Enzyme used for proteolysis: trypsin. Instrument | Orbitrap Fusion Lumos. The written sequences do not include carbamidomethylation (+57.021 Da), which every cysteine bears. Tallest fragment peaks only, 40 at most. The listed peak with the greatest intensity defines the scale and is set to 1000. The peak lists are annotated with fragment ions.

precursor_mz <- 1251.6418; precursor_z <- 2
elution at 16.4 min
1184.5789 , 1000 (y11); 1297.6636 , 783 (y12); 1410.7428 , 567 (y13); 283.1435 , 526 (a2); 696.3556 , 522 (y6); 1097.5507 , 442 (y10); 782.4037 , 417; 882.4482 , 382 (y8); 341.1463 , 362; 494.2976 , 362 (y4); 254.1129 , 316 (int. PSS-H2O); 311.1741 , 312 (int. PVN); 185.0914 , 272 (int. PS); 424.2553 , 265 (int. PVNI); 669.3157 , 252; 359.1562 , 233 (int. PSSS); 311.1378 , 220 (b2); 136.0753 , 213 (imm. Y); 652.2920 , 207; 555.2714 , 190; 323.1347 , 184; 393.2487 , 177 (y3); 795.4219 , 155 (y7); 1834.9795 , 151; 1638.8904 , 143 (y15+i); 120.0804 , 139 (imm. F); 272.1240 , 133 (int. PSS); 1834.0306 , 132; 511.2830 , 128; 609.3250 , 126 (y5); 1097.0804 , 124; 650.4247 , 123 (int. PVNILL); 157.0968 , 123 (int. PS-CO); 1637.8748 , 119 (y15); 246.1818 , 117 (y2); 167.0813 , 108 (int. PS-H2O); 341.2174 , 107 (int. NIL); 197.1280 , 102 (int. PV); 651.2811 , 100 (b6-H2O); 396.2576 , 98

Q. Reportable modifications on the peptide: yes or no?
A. Nope.

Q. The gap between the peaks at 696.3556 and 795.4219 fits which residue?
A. A residue mass of 99.0684, that of valine (V), matches the observed gap of 99.0663.

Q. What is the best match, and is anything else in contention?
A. YFPSSSPVNILLSSQSVSDTFVK
Est. probability: 0.99
Other candidates: none close

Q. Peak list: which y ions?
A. y2, y3, y4, y5, y6, y7, y8, y10, y11, y12, y13 and y15.

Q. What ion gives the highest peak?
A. At m/z 1184.5789: y11, corresponding to the last 11 residues (SSQSVSDTFVK), charge 1+.